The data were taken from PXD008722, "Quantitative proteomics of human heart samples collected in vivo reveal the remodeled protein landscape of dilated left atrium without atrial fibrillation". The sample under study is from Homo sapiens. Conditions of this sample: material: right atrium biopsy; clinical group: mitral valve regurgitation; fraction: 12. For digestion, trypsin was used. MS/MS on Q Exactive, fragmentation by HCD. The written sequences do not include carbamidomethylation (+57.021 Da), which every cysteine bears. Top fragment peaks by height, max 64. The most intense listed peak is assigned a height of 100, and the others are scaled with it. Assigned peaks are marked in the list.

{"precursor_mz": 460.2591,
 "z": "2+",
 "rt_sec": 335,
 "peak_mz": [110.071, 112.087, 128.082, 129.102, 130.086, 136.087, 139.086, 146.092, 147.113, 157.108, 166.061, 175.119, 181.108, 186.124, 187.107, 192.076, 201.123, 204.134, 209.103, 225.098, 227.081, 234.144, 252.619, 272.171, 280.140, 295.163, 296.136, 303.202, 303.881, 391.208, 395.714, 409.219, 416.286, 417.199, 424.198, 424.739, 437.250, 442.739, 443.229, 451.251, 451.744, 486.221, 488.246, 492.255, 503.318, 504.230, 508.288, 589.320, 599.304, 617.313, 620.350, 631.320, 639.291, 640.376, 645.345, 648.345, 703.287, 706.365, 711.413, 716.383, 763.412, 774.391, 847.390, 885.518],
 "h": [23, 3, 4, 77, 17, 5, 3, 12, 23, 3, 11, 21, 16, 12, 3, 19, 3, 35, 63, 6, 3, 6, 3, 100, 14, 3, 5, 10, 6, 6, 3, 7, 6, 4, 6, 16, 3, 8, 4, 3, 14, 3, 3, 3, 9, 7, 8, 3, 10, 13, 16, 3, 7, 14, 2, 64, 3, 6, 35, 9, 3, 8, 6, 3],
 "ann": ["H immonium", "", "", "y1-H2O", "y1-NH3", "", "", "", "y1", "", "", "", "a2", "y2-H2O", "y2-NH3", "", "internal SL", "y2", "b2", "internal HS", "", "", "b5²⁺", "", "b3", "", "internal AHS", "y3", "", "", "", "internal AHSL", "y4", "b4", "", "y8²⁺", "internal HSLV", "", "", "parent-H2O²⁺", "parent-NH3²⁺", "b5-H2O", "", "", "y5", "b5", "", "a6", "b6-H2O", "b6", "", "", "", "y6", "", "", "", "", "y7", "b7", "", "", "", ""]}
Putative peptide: AHAHSLVGK - firm, 99%
Modifications: none; Formula: C40H66N14O11; Calculated monoisotopic mass: 918.5035 Da; Error: +0.1 ppm; Matched intensity: 56%; Backbone bonds with an ion: 8 of 8; Protein: Nuclear factor NF-kappa-B p100 subunit (NFKB2, Q00653); Species: Homo sapiens; Measured neutral mass: 918.504 Da